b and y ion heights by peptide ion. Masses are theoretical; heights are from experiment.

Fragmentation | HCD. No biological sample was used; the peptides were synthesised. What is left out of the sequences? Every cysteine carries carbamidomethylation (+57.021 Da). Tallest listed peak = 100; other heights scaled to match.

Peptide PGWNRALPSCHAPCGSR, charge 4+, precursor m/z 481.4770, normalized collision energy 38
155.081 (11) "b(2)"
175.119 (16) "y(1)"
262.151 (3) "y(2)"
288.632 (18) "y(5)^2"
306.156 (4) "b(5)^2"
319.172 (8) "y(3)"
324.150 (1) "y(6)^2"
341.675 (5) "b(6)^2"
392.680 (3) "y(7)^2"
398.217 (11) "b(7)^2"
446.743 (4) "b(8)^2"
455.204 (2) "b(4)"
479.203 (22) "y(4)"
490.259 (5) "b(9)^2"
516.211 (2) "y(9)^2"
564.737 (5) "y(10)^2"
570.274 (3) "b(10)^2"
576.256 (100) "y(5)"
590.275 (2) "y(15)^3"
609.283 (2) "y(16)^3"
647.293 (29) "y(6)"
682.342 (7) "b(6)"
784.352 (7) "y(7)"
795.426 (17) "b(7)"
979.511 (6) "b(9)"
1139.542 (1) "b(10)"

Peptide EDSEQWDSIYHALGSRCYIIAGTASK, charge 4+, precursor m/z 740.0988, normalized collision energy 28
147.113 (22) "y(1)"
234.145 (19) "y(2)"
245.077 (23) "b(2)"
305.182 (7) "y(3)"
332.109 (7) "b(3)"
406.230 (8) "y(4)"
463.251 (11) "y(5)"
534.288 (19) "y(6)"
568.966 (19) "y(16)^3"
623.321 (31) "y(17)^3"
647.372 (13) "y(7)"
663.845 (7) "y(12)^2"
690.026 (39) "y(19)^3"
692.356 (34) "y(13)^2"
728.369 (91) "y(20)^3"
748.898 (24) "y(14)^2"
784.417 (61) "y(15)^2"
790.395 (100) "y(21)^3"
833.081 (14) "y(22)^3"
852.946 (52) "y(16)^2"
905.106 (17) "y(24)^3"
934.478 (51) "y(17)^2"
943.448 (8) "y(25)^3"
991.020 (10) "y(18)^2"
1034.536 (27) "y(19)^2"
1083.550 (11) "y(10)"
1092.049 (24) "y(20)^2"
1185.089 (11) "y(21)^2"

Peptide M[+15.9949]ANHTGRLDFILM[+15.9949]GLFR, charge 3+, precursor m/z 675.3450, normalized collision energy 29
175.119 (32) "y(1)"
219.080 (17) "b(2)"
333.123 (15) "b(3)"
376.710 (8) "y(6)^2"
392.680 (11) "b(7)^2"
492.293 (40) "y(4)"
506.735 (100) "b(9)^2"
580.269 (54) "b(10)^2"
636.811 (40) "b(11)^2"
639.328 (52) "y(5)"
693.353 (33) "b(12)^2"
727.403 (44) "y(12)^2"
752.412 (50) "y(6)"
777.927 (63) "y(13)^2"
846.456 (69) "y(14)^2"
865.496 (12) "y(7)"
903.478 (46) "y(15)^2"
938.996 (20) "y(16)^2"
1012.565 (36) "y(8)"

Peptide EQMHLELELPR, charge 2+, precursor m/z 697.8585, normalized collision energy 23
175.119 (5) "y(1)"
258.108 (45) "b(2)"
272.172 (53) "y(2)"
385.256 (75) "y(3)"
389.149 (10) "b(3)"
503.788 (90) "y(8)^2"
514.298 (27) "y(4)"
526.208 (52) "b(4)"
569.308 (93) "y(9)^2"
627.382 (55) "y(5)"
633.337 (27) "y(10)^2"
639.292 (46) "b(5)"
756.425 (100) "y(6)"
768.334 (42) "b(6)"
869.509 (89) "y(7)"
881.419 (12) "b(7)"
1006.568 (67) "y(8)"
1010.461 (44) "b(8)"
1123.545 (37) "b(9)"
1137.609 (50) "y(9)"

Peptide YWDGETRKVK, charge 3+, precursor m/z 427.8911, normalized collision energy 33
147.113 (49) "y(1)"
246.181 (12) "y(2)"
316.216 (19) "y(5)^2"
350.150 (8) "b(2)"
374.276 (5) "y(3)"
380.737 (4) "y(6)^2"
409.248 (80) "y(7)^2"
466.762 (100) "y(8)^2"
530.377 (6) "y(4)"
559.801 (40) "y(9)^2"
631.425 (27) "y(5)"
760.468 (7) "y(6)"
817.489 (38) "y(7)"
932.516 (34) "y(8)"